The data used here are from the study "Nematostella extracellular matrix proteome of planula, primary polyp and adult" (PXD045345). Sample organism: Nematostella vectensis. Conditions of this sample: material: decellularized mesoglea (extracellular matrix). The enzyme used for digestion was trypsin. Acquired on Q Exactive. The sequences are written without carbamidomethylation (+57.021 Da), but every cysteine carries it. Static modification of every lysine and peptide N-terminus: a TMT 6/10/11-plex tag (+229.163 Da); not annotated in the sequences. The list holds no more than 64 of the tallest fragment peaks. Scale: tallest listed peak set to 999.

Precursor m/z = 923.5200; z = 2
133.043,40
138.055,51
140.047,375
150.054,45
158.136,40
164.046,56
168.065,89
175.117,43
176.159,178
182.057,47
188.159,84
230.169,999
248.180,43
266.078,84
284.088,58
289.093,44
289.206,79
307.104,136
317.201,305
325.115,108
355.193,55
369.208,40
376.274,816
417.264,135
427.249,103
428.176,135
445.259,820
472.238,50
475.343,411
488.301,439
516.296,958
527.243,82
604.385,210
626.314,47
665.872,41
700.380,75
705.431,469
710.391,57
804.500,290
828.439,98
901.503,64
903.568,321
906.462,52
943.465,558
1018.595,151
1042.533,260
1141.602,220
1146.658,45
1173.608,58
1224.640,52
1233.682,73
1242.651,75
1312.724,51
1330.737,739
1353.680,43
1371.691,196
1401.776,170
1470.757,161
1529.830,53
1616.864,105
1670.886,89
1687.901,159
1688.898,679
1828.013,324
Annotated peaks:
376.274: y1+
475.343: y2+
604.385: y3+
705.431: y4+
804.500: y5+
903.568: y6+
1018.595: y7+
1146.658: y8+
1233.682: y9+
1330.737: y10+
665.872: y10++
1401.776: y11+
1529.830: y12+
317.201: b1+
445.259: b2+
516.296: b3+
700.380: b5+
828.439: b6+
943.465: b7+
1042.533: b8+
1141.602: b9+
1242.651: b10+
1371.691: b11+
1470.757: b12+
1312.724: y10-H2O+
427.249: b2-H2O+
1224.640: b10-H2O+
1353.680: b11-H2O+
289.206: a1+
417.264: a2+
488.301: a3+
428.176: int. PSQD
527.243: int. PSQDV
626.314: int. PSQDVV
230.169: whole tag
Plausible peptides:
1) SQAPSQDVVTEVK - 99%
PTMs: only the fixed ones
Explained intensity: 75%
Cleavages seen: 12 of 12
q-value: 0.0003
Organism: Nematostella vectensis
Order not fixed by the main ion series: none